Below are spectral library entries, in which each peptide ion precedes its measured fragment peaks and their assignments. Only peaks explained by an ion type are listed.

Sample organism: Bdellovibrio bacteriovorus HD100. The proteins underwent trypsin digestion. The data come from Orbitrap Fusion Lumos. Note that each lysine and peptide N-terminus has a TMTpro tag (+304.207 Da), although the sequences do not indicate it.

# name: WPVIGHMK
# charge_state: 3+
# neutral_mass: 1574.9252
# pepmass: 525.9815
110.071 [44.5] "H immonium"
269.106 [5.4] "HM internal"
305.213 [17.5] "tag ion"
308.169 [3.0] "IGH internal"
326.127 [4.3] "GHM internal"
360.212 [23.2] "y3++"
388.723 [8.7] "y4++"
445.265 [6.2] "y5++"
451.319 [54.8] "y1+"
463.298 [18.8] "a1+"
491.292 [100.0] "b1+"
543.325 [17.1] "y7++"
582.359 [67.9] "y2+"
588.344 [5.9] "b2+"
635.333 [1.9] "PVIGHM internal"
659.418 [12.6] "a3+"
687.413 [45.0] "b3+"
719.417 [9.3] "y3+"
772.498 [2.5] "a4+"
776.438 [26.1] "y4+"
800.497 [10.8] "b4+"
857.516 [26.3] "b5+"
889.525 [47.9] "y5+"
1085.641 [5.1] "y7+"
Estimated probability: 0.99

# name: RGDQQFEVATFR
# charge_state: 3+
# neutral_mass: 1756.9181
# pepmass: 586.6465
175.119 [47.9] "y1+"
221.128 [7.0] "TF-CO internal"
249.123 [7.8] "TF internal"
277.118 [7.0] "FE internal"
305.160 [24.3] "y2-NH3+"
305.214 [5.6] "tag ion"
317.185 [92.0] "b3++"
322.187 [11.9] "y2+"
381.215 [9.9] "b4++"
423.234 [12.3] "y3+"
436.729 [6.3] "b5-NH3++"
445.243 [25.3] "b5++"
477.244 [12.1] "y4-NH3+"
494.271 [36.6] "y4+"
518.779 [13.3] "b6++"
583.299 [100.0] "b7++"
593.339 [51.2] "y5+"
616.336 [22.0] "b3-NH3+"
632.833 [47.8] "b8++"
668.352 [40.6] "b9++"
709.870 [20.0] "b10-H2O++"
722.382 [46.9] "y6+"
744.394 [14.5] "b4-NH3+"
869.449 [42.1] "y7+"
980.479 [9.0] "y8-NH3+"
997.501 [16.2] "y8+"
1107.551 [8.2] "y9-H2O+"
1108.538 [15.3] "y9-NH3+"
1125.565 [62.8] "y9+"
1165.587 [8.0] "b7+"
1240.593 [6.2] "y10+"
1297.618 [23.8] "y11+"
Estimated probability: 0.99

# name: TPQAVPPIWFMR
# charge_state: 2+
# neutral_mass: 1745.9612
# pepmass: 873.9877
226.118 [2.9] "PQ internal"
268.165 [1.4] "AVP internal"
297.155 [7.5] "PQA internal"
305.214 [9.1] "tag ion"
306.159 [2.2] "y2+"
308.197 [5.3] "PPI internal"
378.267 [12.6] "a1+"
396.223 [4.8] "PQAV internal"
406.262 [71.0] "b1+"
453.227 [2.6] "y3+"
494.275 [4.8] "PPIW internal"
603.377 [2.5] "a3+"
622.281 [2.1] "y4-NH3+"
631.372 [8.5] "b3+"
639.309 [4.7] "y4+"
641.343 [4.1] "PPIWF internal"
674.413 [2.6] "a4+"
702.410 [19.9] "b4+"
772.383 [4.9] "PPIWFM internal"
773.480 [5.1] "a5+"
783.461 [1.9] "b5-H2O+"
801.478 [30.2] "b5+"
832.414 [1.6] "y6-NH3+"
849.441 [3.4] "y6+"
864.980 [3.4] "prec-H2O++"
929.468 [23.2] "y7-NH3+"
946.495 [65.2] "y7+"
1045.562 [9.9] "y8+"
1116.598 [12.0] "y9+"
1227.634 [1.4] "y10-NH3+"
1244.656 [4.1] "y10+"
1324.684 [3.8] "y11-NH3+"
1341.712 [100.0] "y11+"
Estimated probability: 0.99

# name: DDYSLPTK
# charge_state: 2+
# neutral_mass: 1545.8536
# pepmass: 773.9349
305.214 [6.5] "tag ion"
420.242 [13.3] "b1+"
451.319 [28.6] "y1+"
535.267 [28.6] "b2+"
552.367 [6.0] "y2+"
631.407 [3.5] "y3-H2O+"
649.419 [100.0] "y3+"
670.338 [5.1] "a3+"
698.331 [15.4] "b3+"
757.367 [4.3] "a4+"
762.505 [14.4] "y4+"
764.926 [10.9] "prec-H2O++"
767.355 [8.3] "b4-H2O+"
785.363 [38.4] "b4+"
849.534 [10.0] "y5+"
870.451 [15.4] "a5+"
880.436 [18.6] "b5-H2O+"
898.445 [45.1] "b5+"
1012.603 [9.6] "y6+"
Estimated probability: 0.99

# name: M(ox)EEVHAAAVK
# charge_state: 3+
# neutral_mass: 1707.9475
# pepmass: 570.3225
110.071 [85.6] "H immonium"
305.215 [33.2] "tag ion"
450.781 [14.0] "y6++"
451.319 [100.0] "y1+"
473.733 [84.0] "b5++"
509.253 [56.6] "b6++"
544.771 [51.2] "b7++"
550.385 [62.8] "y2+"
581.291 [24.6] "b2+"
621.427 [72.2] "y3+"
646.336 [51.9] "b3-CH4SO+"
692.464 [99.9] "y4+"
710.334 [59.4] "b3+"
745.404 [59.8] "b4-CH4SO+"
763.496 [60.1] "y5+"
809.401 [80.1] "b4+"
982.589 [64.9] "y7-NH3+"
Estimated probability: 0.99